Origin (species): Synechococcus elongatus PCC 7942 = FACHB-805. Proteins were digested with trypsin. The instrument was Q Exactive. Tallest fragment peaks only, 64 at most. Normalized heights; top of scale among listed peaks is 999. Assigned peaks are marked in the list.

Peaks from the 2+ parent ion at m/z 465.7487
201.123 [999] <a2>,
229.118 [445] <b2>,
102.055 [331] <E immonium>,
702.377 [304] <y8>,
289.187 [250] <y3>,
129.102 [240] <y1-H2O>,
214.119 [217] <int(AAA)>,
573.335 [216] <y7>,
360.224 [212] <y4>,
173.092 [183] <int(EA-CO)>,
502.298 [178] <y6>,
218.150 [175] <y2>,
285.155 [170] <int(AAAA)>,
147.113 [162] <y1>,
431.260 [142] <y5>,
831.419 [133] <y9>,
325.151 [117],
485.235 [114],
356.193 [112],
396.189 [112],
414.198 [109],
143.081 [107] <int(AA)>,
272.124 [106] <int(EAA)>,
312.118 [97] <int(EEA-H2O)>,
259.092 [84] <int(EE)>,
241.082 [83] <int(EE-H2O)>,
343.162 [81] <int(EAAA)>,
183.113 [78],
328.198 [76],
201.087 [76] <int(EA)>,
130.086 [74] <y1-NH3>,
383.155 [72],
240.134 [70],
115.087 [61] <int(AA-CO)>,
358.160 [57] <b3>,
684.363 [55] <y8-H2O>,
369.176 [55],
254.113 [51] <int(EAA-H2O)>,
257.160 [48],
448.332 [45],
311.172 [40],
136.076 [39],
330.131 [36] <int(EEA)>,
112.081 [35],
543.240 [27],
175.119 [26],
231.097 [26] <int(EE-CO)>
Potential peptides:
- VEEAAAAAAK: 99%
Modified residues: none; Chemical formula: C39H67N11O15; Theoretical neutral mass: 929.4818 Da; Precursor mass error: +1.1 ppm; Intensity explained: 82%; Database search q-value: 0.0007; Order taken from the database: none